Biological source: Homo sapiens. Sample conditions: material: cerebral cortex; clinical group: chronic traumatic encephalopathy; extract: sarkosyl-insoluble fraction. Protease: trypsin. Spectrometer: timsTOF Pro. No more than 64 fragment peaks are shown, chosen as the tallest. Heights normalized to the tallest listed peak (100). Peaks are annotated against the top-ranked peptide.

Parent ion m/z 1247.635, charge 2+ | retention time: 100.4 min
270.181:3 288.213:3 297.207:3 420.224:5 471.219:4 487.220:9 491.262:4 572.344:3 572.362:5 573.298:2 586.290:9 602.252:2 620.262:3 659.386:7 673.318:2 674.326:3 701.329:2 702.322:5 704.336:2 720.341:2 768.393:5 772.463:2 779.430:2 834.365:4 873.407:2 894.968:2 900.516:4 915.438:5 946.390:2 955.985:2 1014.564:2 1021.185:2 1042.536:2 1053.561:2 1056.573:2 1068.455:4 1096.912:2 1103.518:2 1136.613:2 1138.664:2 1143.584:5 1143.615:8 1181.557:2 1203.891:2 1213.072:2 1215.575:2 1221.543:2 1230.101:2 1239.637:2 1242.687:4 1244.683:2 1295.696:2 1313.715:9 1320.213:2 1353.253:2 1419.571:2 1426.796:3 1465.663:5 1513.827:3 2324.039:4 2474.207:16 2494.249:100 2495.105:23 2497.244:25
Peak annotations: 572.344 = y5+; 659.386 = y6+; 772.463 = y7+; 900.516 = y8+; 1014.564 = y9+; 1143.615 = y10+; 1242.687 = y11+; 1313.715 = y12+; 1426.796 = y13+; 1513.827 = y14+; 620.262 = b6+; 834.365 = b8+; 1068.455 = b10+; 1181.557 = b11+; 1295.696 = y12-H2O+; 471.219 = b5-H2O+; 602.252 = b6-H2O+; 701.329 = b7-H2O+; 702.322 = b7-NH3+; 2494.249 = precursor+
Sequence: NTSVSMVDFSIAVENQLSGNLLR - 99%
PTMs: none
Chemical formula: C106H176N30O37S
Calculated monoisotopic mass: 2493.2533 Da
Matched intensity: 49%
Bond coverage: 12 of 22
Organism: Homo sapiens
Measured neutral mass: 2493.255 Da
Residues the ladder does not order: N1-M6, V7-D8, G19-R23